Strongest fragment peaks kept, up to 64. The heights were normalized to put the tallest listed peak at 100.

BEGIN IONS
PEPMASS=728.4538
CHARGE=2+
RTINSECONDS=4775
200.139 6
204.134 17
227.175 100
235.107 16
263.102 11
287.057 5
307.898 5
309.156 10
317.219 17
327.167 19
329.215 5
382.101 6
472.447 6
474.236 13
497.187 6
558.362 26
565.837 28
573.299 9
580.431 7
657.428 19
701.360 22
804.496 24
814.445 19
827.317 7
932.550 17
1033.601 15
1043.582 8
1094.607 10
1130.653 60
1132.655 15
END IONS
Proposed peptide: ILVPTQFVGAIIGK (tentative, 50%); alternatively LLVPTQFVGAIIGK (tentative, 50%)
Peak identities (first sequence):
m/z 227.175: b2
m/z 1130.653: y11
m/z 565.837: y11++
m/z 558.362: y6
m/z 804.496: y8
m/z 327.167: internal PTQ
m/z 657.428: y7
m/z 204.134: y2
m/z 317.219: y3
m/z 932.550: y9
m/z 1033.601: y10
m/z 474.236: internal PTQF
m/z 309.156: internal PTQ-H2O
m/z 573.299: internal PTQFV
m/z 329.215: y7++

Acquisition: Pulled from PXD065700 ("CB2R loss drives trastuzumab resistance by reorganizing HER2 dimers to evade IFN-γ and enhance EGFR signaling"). The material is from Homo sapiens. Sample conditions: strain: HEK293T; material: cells; genotype: wild type. The protease here was trypsin. Instrument: Q Exactive; fragmentation: HCD.